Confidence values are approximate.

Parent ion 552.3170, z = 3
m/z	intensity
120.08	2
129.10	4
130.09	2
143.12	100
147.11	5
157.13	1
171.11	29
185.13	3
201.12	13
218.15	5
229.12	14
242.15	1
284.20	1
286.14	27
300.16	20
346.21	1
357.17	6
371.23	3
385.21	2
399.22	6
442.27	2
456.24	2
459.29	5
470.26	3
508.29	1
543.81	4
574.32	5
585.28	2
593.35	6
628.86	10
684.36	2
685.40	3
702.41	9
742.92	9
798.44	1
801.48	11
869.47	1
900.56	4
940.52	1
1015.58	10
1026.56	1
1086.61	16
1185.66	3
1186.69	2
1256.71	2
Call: GIDLAVADVVKDLQAK - almost certain
Formula: C73H127N19O24
Calculated mass: 1653.9301 Da
Precursor mass error: -0.6 ppm
Share of listed intensity explained: 93%
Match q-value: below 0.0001
Order not shown by the fragments: G1-I2
Fragment ions: y(1)-H2O = 129.10, y(1)-NH3 = 130.09, a(2) = 143.12, y(1) = 147.11, int LA-CO = 157.13, b(2) = 171.11, int LA = 185.13, y(2)-NH3 = 201.12, y(2) = 218.15, int ID = 229.12, int LAV = 284.20, b(3) = 286.14, int DLA = 300.16, y(3) = 346.21, int VADV = 385.21, b(4) = 399.22, y(4)-NH3 = 442.27, y(4) = 459.29, b(5) = 470.26, y(9) 2+ = 508.29, y(10) 2+ = 543.81, y(5) = 574.32, y(11) 2+ = 593.35, y(12) 2+ = 628.86, y(13) 2+ = 685.40, y(6) = 702.41, y(14) 2+ = 742.92, y(7) = 801.48, y(8) = 900.56, y(9) = 1015.58, y(10) = 1086.61, y(11) = 1185.66, y(12) = 1256.71

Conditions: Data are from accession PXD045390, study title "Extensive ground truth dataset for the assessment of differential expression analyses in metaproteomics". Digestion: trypsin. The fragmentation method was HCD, and the measurements were made on Orbitrap Exploris 480.